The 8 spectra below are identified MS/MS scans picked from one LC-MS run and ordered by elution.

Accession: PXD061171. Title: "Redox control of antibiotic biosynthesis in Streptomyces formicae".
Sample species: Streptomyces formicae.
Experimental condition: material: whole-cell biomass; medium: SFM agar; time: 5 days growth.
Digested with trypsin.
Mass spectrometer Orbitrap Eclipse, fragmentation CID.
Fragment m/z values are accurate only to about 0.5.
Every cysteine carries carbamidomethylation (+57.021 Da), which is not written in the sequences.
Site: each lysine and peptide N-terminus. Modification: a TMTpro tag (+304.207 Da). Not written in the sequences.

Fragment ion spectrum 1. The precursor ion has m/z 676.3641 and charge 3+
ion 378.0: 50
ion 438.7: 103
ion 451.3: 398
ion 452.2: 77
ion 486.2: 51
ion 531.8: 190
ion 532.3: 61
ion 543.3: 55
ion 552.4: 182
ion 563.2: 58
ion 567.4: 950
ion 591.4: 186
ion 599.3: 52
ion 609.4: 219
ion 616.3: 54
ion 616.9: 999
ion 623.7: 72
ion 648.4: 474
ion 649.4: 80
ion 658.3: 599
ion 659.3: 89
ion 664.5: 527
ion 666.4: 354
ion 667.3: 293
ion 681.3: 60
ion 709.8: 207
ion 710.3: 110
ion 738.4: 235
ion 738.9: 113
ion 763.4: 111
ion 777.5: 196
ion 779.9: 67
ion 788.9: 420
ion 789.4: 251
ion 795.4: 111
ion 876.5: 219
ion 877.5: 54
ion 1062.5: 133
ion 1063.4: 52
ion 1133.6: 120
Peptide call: DDEVIGEAVEGGTK, probability 99%
Explained peaks:
ion 378.0: 50 <?>
ion 438.7: 103 <b_5++ or y_6-H2O++>
ion 451.3: 398 <y_1>
ion 452.2: 77 <y_1 iso1>
ion 486.2: 51 <?>
ion 531.8: 190 <b_7++>
ion 532.3: 61 <?>
ion 543.3: 55 <?>
ion 552.4: 182 <y_2>
ion 563.2: 58 <?>
ion 567.4: 950 <b_8++>
ion 591.4: 186 <y_3-H2O>
ion 599.3: 52 <?>
ion 609.4: 219 <y_3>
ion 616.3: 54 <?>
ion 616.9: 999 <b_9++>
ion 623.7: 72 <?>
ion 648.4: 474 <y_4-H2O>
ion 649.4: 80 <?>
ion 658.3: 599 <?>
ion 659.3: 89 <?>
ion 664.5: 527 <?>
ion 666.4: 354 <y_4>
ion 667.3: 293 <?>
ion 681.3: 60 <b_10++>
ion 709.8: 207 <b_11++>
ion 710.3: 110 <?>
ion 738.4: 235 <?>
ion 738.9: 113 <?>
ion 763.4: 111 <b_4>
ion 777.5: 196 <y_5-H2O>
ion 779.9: 67 <b_13-H2O++>
ion 788.9: 420 <b_13++>
ion 789.4: 251 <?>
ion 795.4: 111 <y_5>
ion 876.5: 219 <b_5 or y_6-H2O>
ion 877.5: 54 <?>
ion 1062.5: 133 <b_7>
ion 1063.4: 52 <b_7 iso1>
ion 1133.6: 120 <b_8>

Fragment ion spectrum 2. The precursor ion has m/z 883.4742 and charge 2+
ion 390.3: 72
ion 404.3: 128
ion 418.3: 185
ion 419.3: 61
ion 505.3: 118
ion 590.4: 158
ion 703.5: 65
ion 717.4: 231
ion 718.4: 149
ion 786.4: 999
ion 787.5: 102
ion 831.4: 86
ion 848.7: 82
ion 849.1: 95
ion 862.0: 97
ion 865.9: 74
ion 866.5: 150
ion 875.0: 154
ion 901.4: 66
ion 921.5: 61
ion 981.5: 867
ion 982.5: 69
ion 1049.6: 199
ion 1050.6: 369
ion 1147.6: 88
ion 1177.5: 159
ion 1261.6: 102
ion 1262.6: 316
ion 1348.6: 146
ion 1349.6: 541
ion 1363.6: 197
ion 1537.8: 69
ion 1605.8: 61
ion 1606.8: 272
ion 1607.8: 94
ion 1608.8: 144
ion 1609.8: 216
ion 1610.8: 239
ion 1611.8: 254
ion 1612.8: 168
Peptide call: ISPDGTTVAWASTR, probability 90%
Explained peaks:
ion 390.3: 72 <a_1>
ion 404.3: 128 <?>
ion 418.3: 185 <b_1>
ion 419.3: 61 <b_1 iso1>
ion 505.3: 118 <b_2>
ion 590.4: 158 <?>
ion 703.5: 65 <?>
ion 717.4: 231 <b_4>
ion 718.4: 149 <?>
ion 786.4: 999 <?>
ion 787.5: 102 <?>
ion 831.4: 86 <?>
ion 848.7: 82 <?>
ion 849.1: 95 <?>
ion 862.0: 97 <?>
ion 865.9: 74 <?>
ion 866.5: 150 <?>
ion 875.0: 154 <?>
ion 901.4: 66 <?>
ion 921.5: 61 <?>
ion 981.5: 867 <?>
ion 982.5: 69 <?>
ion 1049.6: 199 <y_10>
ion 1050.6: 369 <?>
ion 1147.6: 88 <y_11-NH3>
ion 1177.5: 159 <?>
ion 1261.6: 102 <y_12>
ion 1262.6: 316 <?>
ion 1348.6: 146 <y_13>
ion 1349.6: 541 <?>
ion 1363.6: 197 <?>
ion 1537.8: 69 <?>
ion 1605.8: 61 <?>
ion 1606.8: 272 <?>
ion 1607.8: 94 <?>
ion 1608.8: 144 <?>
ion 1609.8: 216 <?>
ion 1610.8: 239 <?>
ion 1611.8: 254 <?>
ion 1612.8: 168 <?>

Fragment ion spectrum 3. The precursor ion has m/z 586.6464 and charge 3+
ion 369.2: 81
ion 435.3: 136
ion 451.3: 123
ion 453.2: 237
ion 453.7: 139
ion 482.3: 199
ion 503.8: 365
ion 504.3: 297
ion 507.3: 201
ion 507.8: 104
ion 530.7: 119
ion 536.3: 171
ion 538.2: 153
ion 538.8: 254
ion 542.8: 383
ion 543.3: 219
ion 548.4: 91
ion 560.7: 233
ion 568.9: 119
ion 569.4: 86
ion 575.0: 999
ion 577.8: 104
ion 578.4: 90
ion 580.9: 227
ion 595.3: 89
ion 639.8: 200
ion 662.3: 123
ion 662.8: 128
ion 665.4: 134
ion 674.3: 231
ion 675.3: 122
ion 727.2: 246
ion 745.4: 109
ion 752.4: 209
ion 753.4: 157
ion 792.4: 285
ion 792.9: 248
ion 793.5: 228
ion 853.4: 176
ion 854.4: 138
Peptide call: ATAEDLTSETFLR, probability 90%
Explained peaks:
ion 369.2: 81 <?>
ion 435.3: 136 <y_3>
ion 451.3: 123 <?>
ion 453.2: 237 <b_6++>
ion 453.7: 139 <?>
ion 482.3: 199 <?>
ion 503.8: 365 <b_7++>
ion 504.3: 297 <?>
ion 507.3: 201 <?>
ion 507.8: 104 <?>
ion 530.7: 119 <?>
ion 536.3: 171 <y_4>
ion 538.2: 153 <?>
ion 538.8: 254 <?>
ion 542.8: 383 <?>
ion 543.3: 219 <?>
ion 548.4: 91 <b_3>
ion 560.7: 233 <?>
ion 568.9: 119 <?>
ion 569.4: 86 <?>
ion 575.0: 999 <?>
ion 577.8: 104 <?>
ion 578.4: 90 <?>
ion 580.9: 227 <precursor-H2O+++>
ion 595.3: 89 <?>
ion 639.8: 200 <?>
ion 662.3: 123 <b_10++>
ion 662.8: 128 <?>
ion 665.4: 134 <y_5>
ion 674.3: 231 <?>
ion 675.3: 122 <?>
ion 727.2: 246 <?>
ion 745.4: 109 <?>
ion 752.4: 209 <y_6>
ion 753.4: 157 <?>
ion 792.4: 285 <b_5 or b_12++>
ion 792.9: 248 <?>
ion 793.5: 228 <?>
ion 853.4: 176 <y_7>
ion 854.4: 138 <?>

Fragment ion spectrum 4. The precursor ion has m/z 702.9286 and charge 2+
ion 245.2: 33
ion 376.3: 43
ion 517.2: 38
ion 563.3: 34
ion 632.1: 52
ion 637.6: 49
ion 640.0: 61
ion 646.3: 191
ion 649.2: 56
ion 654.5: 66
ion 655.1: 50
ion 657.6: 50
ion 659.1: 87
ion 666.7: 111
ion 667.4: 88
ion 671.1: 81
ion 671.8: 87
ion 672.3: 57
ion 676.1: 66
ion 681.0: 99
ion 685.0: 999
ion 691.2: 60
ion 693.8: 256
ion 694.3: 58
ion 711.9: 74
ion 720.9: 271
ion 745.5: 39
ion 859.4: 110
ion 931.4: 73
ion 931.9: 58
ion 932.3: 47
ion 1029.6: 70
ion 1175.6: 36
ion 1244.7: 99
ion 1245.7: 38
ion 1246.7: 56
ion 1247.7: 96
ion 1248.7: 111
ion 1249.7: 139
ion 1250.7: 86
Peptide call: AGLQALTGTLR, probability 90%
Explained peaks:
ion 245.2: 33 <?>
ion 376.3: 43 <b_1>
ion 517.2: 38 <?>
ion 563.3: 34 <?>
ion 632.1: 52 <?>
ion 637.6: 49 <?>
ion 640.0: 61 <?>
ion 646.3: 191 <a_4>
ion 649.2: 56 <?>
ion 654.5: 66 <?>
ion 655.1: 50 <?>
ion 657.6: 50 <?>
ion 659.1: 87 <?>
ion 666.7: 111 <?>
ion 667.4: 88 <?>
ion 671.1: 81 <?>
ion 671.8: 87 <?>
ion 672.3: 57 <?>
ion 676.1: 66 <?>
ion 681.0: 99 <?>
ion 685.0: 999 <?>
ion 691.2: 60 <?>
ion 693.8: 256 <precursor-H2O++>
ion 694.3: 58 <?>
ion 711.9: 74 <?>
ion 720.9: 271 <?>
ion 745.5: 39 <b_5>
ion 859.4: 110 <y_8>
ion 931.4: 73 <?>
ion 931.9: 58 <?>
ion 932.3: 47 <?>
ion 1029.6: 70 <y_10>
ion 1175.6: 36 <?>
ion 1244.7: 99 <?>
ion 1245.7: 38 <?>
ion 1246.7: 56 <?>
ion 1247.7: 96 <?>
ion 1248.7: 111 <?>
ion 1249.7: 139 <?>
ion 1250.7: 86 <?>

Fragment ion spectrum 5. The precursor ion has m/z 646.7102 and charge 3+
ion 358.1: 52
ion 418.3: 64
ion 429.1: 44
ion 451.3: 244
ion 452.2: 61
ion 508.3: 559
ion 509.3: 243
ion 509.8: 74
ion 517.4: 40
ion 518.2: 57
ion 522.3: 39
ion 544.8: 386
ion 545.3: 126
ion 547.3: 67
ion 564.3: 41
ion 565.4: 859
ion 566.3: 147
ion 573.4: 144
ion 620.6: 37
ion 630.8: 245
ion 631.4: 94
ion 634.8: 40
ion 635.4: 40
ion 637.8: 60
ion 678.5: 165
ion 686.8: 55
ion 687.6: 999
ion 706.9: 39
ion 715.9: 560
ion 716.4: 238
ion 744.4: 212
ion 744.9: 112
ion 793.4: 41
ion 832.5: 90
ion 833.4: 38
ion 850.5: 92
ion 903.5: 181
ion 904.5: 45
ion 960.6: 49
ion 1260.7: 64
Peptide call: LVSDIAGGAGDLGGK, probability 99%
Explained peaks:
ion 358.1: 52 <?>
ion 418.3: 64 <b_1>
ion 429.1: 44 <?>
ion 451.3: 244 <y_1>
ion 452.2: 61 <?>
ion 508.3: 559 <y_2>
ion 509.3: 243 <?>
ion 509.8: 74 <?>
ion 517.4: 40 <b_2>
ion 518.2: 57 <y_9++>
ion 522.3: 39 <?>
ion 544.8: 386 <b_9++>
ion 545.3: 126 <?>
ion 547.3: 67 <y_3-H2O>
ion 564.3: 41 <b_10-H2O++>
ion 565.4: 859 <y_3>
ion 566.3: 147 <y_3 iso1>
ion 573.4: 144 <b_10++>
ion 620.6: 37 <?>
ion 630.8: 245 <b_11++>
ion 631.4: 94 <?>
ion 634.8: 40 <?>
ion 635.4: 40 <?>
ion 637.8: 60 <?>
ion 678.5: 165 <y_4>
ion 686.8: 55 <?>
ion 687.6: 999 <b_12++>
ion 706.9: 39 <b_13-H2O++>
ion 715.9: 560 <b_13++>
ion 716.4: 238 <?>
ion 744.4: 212 <b_14++>
ion 744.9: 112 <?>
ion 793.4: 41 <y_5>
ion 832.5: 90 <b_5>
ion 833.4: 38 <b_5 iso1>
ion 850.5: 92 <y_6>
ion 903.5: 181 <b_6>
ion 904.5: 45 <?>
ion 960.6: 49 <b_7>
ion 1260.7: 64 <b_11>

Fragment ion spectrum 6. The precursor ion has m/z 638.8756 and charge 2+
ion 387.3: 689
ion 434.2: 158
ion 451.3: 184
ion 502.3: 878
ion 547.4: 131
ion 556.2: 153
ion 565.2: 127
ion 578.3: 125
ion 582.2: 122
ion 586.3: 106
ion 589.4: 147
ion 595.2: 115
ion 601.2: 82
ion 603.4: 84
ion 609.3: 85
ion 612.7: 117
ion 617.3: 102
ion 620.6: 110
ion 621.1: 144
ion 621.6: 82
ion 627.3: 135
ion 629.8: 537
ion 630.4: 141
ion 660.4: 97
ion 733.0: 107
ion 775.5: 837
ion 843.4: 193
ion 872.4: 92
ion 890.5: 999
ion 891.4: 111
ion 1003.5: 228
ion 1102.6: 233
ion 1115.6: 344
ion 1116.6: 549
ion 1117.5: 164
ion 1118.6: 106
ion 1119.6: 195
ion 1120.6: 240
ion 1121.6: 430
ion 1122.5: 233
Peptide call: ELLDDIVR, probability 99%
Explained peaks:
ion 387.3: 689 <y_3>
ion 434.2: 158 <b_1>
ion 451.3: 184 <?>
ion 502.3: 878 <y_4>
ion 547.4: 131 <b_2>
ion 556.2: 153 <?>
ion 565.2: 127 <?>
ion 578.3: 125 <?>
ion 582.2: 122 <?>
ion 586.3: 106 <?>
ion 589.4: 147 <?>
ion 595.2: 115 <?>
ion 601.2: 82 <?>
ion 603.4: 84 <?>
ion 609.3: 85 <?>
ion 612.7: 117 <?>
ion 617.3: 102 <y_5>
ion 620.6: 110 <?>
ion 621.1: 144 <?>
ion 621.6: 82 <?>
ion 627.3: 135 <?>
ion 629.8: 537 <precursor-H2O++>
ion 630.4: 141 <?>
ion 660.4: 97 <b_3>
ion 733.0: 107 <?>
ion 775.5: 837 <b_4>
ion 843.4: 193 <y_7>
ion 872.4: 92 <b_5-H2O>
ion 890.5: 999 <b_5>
ion 891.4: 111 <b_5 iso1>
ion 1003.5: 228 <b_6>
ion 1102.6: 233 <b_7>
ion 1115.6: 344 <?>
ion 1116.6: 549 <?>
ion 1117.5: 164 <?>
ion 1118.6: 106 <?>
ion 1119.6: 195 <?>
ion 1120.6: 240 <?>
ion 1121.6: 430 <?>
ion 1122.5: 233 <?>

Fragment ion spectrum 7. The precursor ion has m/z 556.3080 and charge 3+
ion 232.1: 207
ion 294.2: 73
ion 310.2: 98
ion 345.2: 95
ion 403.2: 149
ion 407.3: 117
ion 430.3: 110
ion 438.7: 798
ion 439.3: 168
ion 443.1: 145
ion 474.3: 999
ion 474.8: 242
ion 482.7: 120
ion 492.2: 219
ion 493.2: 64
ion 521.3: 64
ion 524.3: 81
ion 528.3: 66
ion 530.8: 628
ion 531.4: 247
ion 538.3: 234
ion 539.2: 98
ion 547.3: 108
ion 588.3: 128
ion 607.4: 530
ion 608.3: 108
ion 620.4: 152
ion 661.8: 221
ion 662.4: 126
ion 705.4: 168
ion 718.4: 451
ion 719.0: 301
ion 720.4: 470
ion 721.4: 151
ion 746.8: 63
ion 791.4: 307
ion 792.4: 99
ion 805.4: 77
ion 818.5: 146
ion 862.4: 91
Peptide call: ESVGQAALDFLGR, probability 99%
Explained peaks:
ion 232.1: 207 <y_2>
ion 294.2: 73 <?>
ion 310.2: 98 <?>
ion 345.2: 95 <y_3>
ion 403.2: 149 <?>
ion 407.3: 117 <?>
ion 430.3: 110 <?>
ion 438.7: 798 <b_6++>
ion 439.3: 168 <?>
ion 443.1: 145 <?>
ion 474.3: 999 <b_7++ or y_4-H2O>
ion 474.8: 242 <?>
ion 482.7: 120 <?>
ion 492.2: 219 <y_4>
ion 493.2: 64 <?>
ion 521.3: 64 <b_2>
ion 524.3: 81 <y_10++>
ion 528.3: 66 <?>
ion 530.8: 628 <b_8++>
ion 531.4: 247 <?>
ion 538.3: 234 <?>
ion 539.2: 98 <?>
ion 547.3: 108 <?>
ion 588.3: 128 <b_9++>
ion 607.4: 530 <y_5>
ion 608.3: 108 <y_5 iso1>
ion 620.4: 152 <b_3>
ion 661.8: 221 <b_10++>
ion 662.4: 126 <?>
ion 705.4: 168 <?>
ion 718.4: 451 <b_11++>
ion 719.0: 301 <?>
ion 720.4: 470 <y_6>
ion 721.4: 151 <y_6 iso1>
ion 746.8: 63 <b_12++>
ion 791.4: 307 <y_7>
ion 792.4: 99 <y_7 iso1>
ion 805.4: 77 <b_5>
ion 818.5: 146 <?>
ion 862.4: 91 <y_8>

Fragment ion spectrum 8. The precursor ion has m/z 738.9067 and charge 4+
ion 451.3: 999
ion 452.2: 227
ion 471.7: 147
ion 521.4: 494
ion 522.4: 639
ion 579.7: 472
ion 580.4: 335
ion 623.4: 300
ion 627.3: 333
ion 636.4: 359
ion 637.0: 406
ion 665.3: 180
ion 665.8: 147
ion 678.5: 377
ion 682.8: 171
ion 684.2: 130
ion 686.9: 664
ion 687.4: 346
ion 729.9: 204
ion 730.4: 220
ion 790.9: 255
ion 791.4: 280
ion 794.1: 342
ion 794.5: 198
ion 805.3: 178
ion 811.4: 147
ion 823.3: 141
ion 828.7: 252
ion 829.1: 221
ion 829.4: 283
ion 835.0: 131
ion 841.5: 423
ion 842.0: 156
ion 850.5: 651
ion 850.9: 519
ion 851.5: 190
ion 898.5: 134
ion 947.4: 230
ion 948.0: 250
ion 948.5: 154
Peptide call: QAVAAGASVVLTDVLDEEGEATAK, probability 90%
Explained peaks:
ion 451.3: 999 <y_1>
ion 452.2: 227 <y_1 iso1>
ion 471.7: 147 <?>
ion 521.4: 494 <?>
ion 522.4: 639 <y_2>
ion 579.7: 472 <?>
ion 580.4: 335 <?>
ion 623.4: 300 <y_3>
ion 627.3: 333 <?>
ion 636.4: 359 <?>
ion 637.0: 406 <?>
ion 665.3: 180 <?>
ion 665.8: 147 <?>
ion 678.5: 377 <?>
ion 682.8: 171 <?>
ion 684.2: 130 <?>
ion 686.9: 664 <b_12++>
ion 687.4: 346 <?>
ion 729.9: 204 <?>
ion 730.4: 220 <?>
ion 790.9: 255 <?>
ion 791.4: 280 <y_12++>
ion 794.1: 342 <b_14++>
ion 794.5: 198 <?>
ion 805.3: 178 <?>
ion 811.4: 147 <?>
ion 823.3: 141 <y_5>
ion 828.7: 252 <?>
ion 829.1: 221 <?>
ion 829.4: 283 <?>
ion 835.0: 131 <?>
ion 841.5: 423 <y_13++>
ion 842.0: 156 <?>
ion 850.5: 651 <b_15++>
ion 850.9: 519 <?>
ion 851.5: 190 <?>
ion 898.5: 134 <?>
ion 947.4: 230 <?>
ion 948.0: 250 <y_15++>
ion 948.5: 154 <?>